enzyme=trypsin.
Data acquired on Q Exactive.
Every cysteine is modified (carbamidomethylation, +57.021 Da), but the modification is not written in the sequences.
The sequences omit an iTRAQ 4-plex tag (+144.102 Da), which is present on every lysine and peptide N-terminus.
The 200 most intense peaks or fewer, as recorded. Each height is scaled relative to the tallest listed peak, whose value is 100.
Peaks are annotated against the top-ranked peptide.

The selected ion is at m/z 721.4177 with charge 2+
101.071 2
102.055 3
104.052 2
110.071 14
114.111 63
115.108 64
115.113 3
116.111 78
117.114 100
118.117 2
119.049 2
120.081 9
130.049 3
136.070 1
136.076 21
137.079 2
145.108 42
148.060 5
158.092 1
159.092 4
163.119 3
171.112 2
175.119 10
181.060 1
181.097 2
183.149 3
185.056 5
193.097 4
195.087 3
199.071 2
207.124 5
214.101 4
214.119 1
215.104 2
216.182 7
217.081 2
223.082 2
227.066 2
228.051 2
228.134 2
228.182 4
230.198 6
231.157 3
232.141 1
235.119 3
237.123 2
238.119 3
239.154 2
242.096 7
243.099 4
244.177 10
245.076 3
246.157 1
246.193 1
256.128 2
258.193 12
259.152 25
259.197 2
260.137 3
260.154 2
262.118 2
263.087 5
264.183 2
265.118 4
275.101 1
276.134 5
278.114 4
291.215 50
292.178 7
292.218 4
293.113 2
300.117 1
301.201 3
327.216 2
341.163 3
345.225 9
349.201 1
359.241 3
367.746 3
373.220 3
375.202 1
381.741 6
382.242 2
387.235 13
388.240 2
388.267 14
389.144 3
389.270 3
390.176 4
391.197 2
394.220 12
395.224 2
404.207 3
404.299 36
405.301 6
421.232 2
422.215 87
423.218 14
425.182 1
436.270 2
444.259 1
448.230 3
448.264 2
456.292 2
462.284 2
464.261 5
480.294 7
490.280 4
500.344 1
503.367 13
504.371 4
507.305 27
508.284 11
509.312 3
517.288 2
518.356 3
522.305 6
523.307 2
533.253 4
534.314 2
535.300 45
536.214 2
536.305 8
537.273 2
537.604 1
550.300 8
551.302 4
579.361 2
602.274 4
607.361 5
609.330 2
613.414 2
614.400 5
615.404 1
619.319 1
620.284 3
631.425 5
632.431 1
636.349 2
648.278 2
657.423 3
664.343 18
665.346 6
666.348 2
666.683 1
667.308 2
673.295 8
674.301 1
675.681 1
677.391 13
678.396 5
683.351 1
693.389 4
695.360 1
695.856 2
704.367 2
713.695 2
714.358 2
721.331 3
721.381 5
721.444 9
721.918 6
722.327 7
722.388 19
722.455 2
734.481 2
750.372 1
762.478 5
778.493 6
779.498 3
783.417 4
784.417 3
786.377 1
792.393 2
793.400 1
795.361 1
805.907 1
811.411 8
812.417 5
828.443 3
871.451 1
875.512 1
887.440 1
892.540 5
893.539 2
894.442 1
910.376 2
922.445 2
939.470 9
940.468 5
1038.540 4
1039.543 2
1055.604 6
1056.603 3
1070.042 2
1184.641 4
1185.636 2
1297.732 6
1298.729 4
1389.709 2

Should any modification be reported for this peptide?
Modifications to report: none.

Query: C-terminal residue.
Lysine, i.e. K.

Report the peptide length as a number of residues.
The peptide is 9 residues long.

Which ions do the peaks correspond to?
y1 291.22, y2 404.30, y3 503.37, y4 631.43, y5 778.49, y6 892.54, y7 1055.60, y8 1184.64, b1 258.19, b2 387.24, b3 550.30, b4 664.34, b5 811.41, b6 939.47, b7 1038.54, y4-H2O 613.41, y4-NH3 614.40, y6-NH3 875.51, b6-NH3 922.45, a1 230.20, a2 359.24, a3 522.31, a4 636.35, a5 783.42, internal-FQV 375.20, internal-NFQ 390.18, internal-YNF 425.18, imm(Q) 101.07, imm(E) 102.06, imm(F) 120.08, imm(Y) 136.08, intact tag 145.11, reporter 114.11, reporter 115.11, reporter 115.11, reporter 116.11, reporter 117.11, reporter M+1 118.12, imm(Y) M+1 137.08, b1 M+1 259.20, y1 M+1 292.22, b2 M+1 388.24, y2 M+1 405.30, y3 M+1 504.37, a3 M+1 523.31, b3 M+1 551.30, y4-NH3 M+1 615.40, y4 M+1 632.43, b4 M+1 665.35, b4 M+2 666.35, y5 M+1 779.50, a5 M+1 784.42, b5 M+1 812.42, y6 M+1 893.54, b6 M+1 940.47, b7 M+1 1039.54, y7 M+1 1056.60, y8 M+1 1185.64

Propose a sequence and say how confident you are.
LEYNFQVLK (firm)